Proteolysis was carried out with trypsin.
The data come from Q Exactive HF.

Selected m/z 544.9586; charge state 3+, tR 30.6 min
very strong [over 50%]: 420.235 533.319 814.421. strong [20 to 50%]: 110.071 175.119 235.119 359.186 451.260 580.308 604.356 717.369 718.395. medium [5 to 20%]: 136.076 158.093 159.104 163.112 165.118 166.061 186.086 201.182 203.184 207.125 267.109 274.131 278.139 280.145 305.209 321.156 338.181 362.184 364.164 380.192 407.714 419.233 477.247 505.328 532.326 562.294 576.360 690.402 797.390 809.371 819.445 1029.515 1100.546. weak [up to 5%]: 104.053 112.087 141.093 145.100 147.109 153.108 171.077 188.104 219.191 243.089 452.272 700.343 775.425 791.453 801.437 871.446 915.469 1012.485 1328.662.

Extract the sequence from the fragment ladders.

The precursor at m/z 544.9586 with charge 3+ has a neutral mass of 1631.854 Da.

The y ladder begins at 19.018 (water plus a proton) and is read from the C-terminus:
y1 175.119: +156.101 = R
y2 338.181: +163.062 = Y
y3 451.260: +113.079 = L/I
y4 580.308: +129.048 = E
y5 717.369: +137.061 = H
y6 814.421: +97.052 = P
y7 915.469: +101.048 = T
y8 1029.515: +114.046 = N
y9 1100.546: +71.031 = A
From the last y ion to the whole peptide (MH+): 532.32 = possibly D + L/I, or E + V, or M + P, after taking off the terminal +304.21 (order not shown)

b ladder, read from the N-terminal end, beginning with a proton (1.007):
b1 420.235: +419.228 = D with the terminal +304.21
b2 533.319: +113.084 = L/I
b3 604.356: +71.037 = A
b4 718.395: +114.039 = N
b5 819.445: +101.050 = T

Assigned peptide [+304.2054]-DIANTPHELYR, theoretical mass 1631.857 Da. The steps do not tell L from I, so the letters chosen there are not shown by the ladders.

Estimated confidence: confident
Peak identities: 110.071 (immonium H) | 112.087 (immonium R-NH3) | 136.076 (immonium Y) | 158.093 (y1-NH3+) | 175.119 (y1+) | 186.086 (internal AN) | 207.125 (internal PH-CO) | 235.119 (internal PH) | 267.109 (internal HE) | 321.156 (y2-NH3+) | 338.181 (y2+) | 359.186 (y5++) | 362.184 (internal HEL-H2O) | 380.192 (internal HEL) | 407.714 (y6++) | 420.235 (b1+) | 451.260 (y3+) | 477.247 (internal PHEL) | 505.328 (a2+) | 533.319 (b2+) | 562.294 (y4-H2O+) | 576.360 (a3+) | 580.308 (y4+) | 604.356 (b3+) | 700.343 (y5-NH3+) | 717.369 (y5+) | 718.395 (b4+) | 791.453 (a5+) | 797.390 (y6-NH3+) | 801.437 (b5-H2O+) | 814.421 (y6+) | 819.445 (b5+) | 915.469 (y7+) | 1012.485 (y8-NH3+) | 1029.515 (y8+) | 1100.546 (y9+)